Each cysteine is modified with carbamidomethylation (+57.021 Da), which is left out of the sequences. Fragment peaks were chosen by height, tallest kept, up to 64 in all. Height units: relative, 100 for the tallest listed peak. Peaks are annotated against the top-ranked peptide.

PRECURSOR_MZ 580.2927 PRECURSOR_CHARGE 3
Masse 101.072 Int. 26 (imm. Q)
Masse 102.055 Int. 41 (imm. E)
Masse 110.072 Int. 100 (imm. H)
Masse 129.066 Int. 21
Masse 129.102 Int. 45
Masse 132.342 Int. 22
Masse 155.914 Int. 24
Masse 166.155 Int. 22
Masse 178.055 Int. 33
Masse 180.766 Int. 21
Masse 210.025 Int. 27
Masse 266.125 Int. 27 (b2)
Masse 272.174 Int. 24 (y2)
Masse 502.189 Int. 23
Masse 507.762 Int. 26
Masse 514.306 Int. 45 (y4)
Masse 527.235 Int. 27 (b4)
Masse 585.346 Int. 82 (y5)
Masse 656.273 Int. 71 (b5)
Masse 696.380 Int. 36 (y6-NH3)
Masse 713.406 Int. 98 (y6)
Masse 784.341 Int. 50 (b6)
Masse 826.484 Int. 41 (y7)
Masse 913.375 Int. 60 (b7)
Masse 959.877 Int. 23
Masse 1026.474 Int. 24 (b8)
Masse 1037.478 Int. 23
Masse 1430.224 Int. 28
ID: HQNFEQELQANKPR
Chance of being right: 99%
Mass error: +0.9 ppm
Explained intensity: 69%
Bond coverage: 9 of 13
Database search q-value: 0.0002
Residues whose order the peaks leave open: H1-Q2, N3-F4, N11-K12, P13-R14

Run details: Digestion was done with trypsin. The spectra come from Q Exactive, and fragmentation was by HCD.